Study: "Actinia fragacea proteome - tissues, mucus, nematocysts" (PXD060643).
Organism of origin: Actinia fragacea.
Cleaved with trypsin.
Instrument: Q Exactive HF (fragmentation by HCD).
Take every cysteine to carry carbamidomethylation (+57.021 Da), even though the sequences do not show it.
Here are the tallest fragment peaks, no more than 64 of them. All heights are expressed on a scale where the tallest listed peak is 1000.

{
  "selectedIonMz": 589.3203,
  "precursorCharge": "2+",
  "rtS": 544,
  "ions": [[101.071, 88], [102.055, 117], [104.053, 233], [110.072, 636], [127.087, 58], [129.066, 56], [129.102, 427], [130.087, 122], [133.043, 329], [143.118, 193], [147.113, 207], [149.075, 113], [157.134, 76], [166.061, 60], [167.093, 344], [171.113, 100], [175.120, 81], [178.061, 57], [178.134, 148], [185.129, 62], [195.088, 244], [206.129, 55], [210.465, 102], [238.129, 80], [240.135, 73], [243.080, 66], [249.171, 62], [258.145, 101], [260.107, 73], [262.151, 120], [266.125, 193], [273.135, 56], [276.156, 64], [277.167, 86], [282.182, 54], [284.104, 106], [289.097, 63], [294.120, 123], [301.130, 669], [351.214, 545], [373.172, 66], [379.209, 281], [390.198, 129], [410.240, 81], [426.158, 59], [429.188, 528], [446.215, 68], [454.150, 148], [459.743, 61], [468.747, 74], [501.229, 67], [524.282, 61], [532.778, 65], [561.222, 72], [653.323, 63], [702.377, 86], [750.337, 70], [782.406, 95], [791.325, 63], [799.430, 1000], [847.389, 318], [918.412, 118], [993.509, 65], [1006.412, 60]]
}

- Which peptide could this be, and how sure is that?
  IAGHPLAQNEK - 99%

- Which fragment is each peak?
  101.071: imm(Q), 102.055: imm(E), 110.072: imm(H), 129.102: y1-H2O, 130.087: y1-NH3, 147.113: y1, 157.134: a2, 185.129: b2, 258.145: y2-H2O, 266.125: internal-AGH, 276.156: y2, 282.182: internal-PLA, 351.214: a4, 373.172: y3-NH3, 379.209: b4, 390.198: y3, 410.240: internal-PLAQ, 459.743: y8-H2O²⁺, 468.747: y8²⁺, 501.229: y4-NH3, 524.282: internal-PLAQN, 532.778: y10²⁺, 653.323: internal-PLAQNE, 702.377: y6, 782.406: y7-NH3, 799.430: y7, 993.509: y9

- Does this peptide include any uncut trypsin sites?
  Missed cleavages: none.